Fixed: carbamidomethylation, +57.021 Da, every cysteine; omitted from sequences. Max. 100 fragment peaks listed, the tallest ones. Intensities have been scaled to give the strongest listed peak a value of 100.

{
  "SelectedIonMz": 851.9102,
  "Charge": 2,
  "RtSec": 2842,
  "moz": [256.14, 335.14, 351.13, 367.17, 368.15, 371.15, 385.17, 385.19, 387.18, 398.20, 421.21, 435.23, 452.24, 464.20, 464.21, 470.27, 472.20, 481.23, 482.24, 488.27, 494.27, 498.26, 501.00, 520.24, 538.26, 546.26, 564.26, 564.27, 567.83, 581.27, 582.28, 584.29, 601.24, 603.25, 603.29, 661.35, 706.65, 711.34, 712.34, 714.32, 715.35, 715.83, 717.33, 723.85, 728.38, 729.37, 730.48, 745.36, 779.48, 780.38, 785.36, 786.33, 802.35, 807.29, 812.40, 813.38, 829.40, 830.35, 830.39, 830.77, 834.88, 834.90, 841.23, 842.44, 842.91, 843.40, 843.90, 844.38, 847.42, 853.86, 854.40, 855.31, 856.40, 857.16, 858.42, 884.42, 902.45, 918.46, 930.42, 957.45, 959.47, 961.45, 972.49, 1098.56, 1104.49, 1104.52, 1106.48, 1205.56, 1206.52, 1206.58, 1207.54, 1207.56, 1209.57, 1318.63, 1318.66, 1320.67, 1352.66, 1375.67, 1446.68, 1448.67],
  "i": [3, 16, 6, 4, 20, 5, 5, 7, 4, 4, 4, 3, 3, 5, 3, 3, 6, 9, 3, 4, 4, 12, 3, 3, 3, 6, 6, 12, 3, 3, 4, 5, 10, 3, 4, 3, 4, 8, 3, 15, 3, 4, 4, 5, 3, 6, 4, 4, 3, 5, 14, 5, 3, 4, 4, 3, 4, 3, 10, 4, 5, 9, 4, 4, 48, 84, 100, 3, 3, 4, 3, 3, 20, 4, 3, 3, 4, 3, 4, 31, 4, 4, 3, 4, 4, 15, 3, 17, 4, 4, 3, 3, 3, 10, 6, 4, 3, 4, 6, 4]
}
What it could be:
  QQQLTFTAALEHCR: 99%
Mods: only the fixed ones
Calculated monoisotopic mass: 1701.8257 Da
Mass error: -11.6 ppm
Share of listed intensity explained: 62%
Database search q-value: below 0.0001
Observed mass: 1701.806 Da
Residues the ladder does not order: C13-R14
Peak identities: 843.90 = prec-NH3^2+i, 843.40 = prec-NH3^2, 842.91 = prec-H2O^2, 957.45 = y8, 368.15 = b3-NH3, 856.40 = y7, 1205.56 = y10, 335.14 = y2, 1104.52 = y9, 714.32 = y5, 785.36 = y6, 498.26 = b4, 830.39 = b7-NH3, 601.24 = y4, 481.23 = b4-NH3, 385.19 = b3, 472.20 = y3, 1446.68 = y12, 1318.66 = y11, 723.85 = y12^2, 367.17 = b3-H2O, 603.29 = y10^2, 829.40 = b7-H2O, 582.28 = b5-NH3, 847.42 = b7, 715.35 = y12-NH3^2, 918.46 = b8, 728.38 = b6-H2O, 972.49 = b9-NH3, 470.27 = a4

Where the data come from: The sample: organism: Macaca fascicularis; material: sperm. Digestion of the proteins employed trypsin. Mass spectrometer: timsTOF Pro.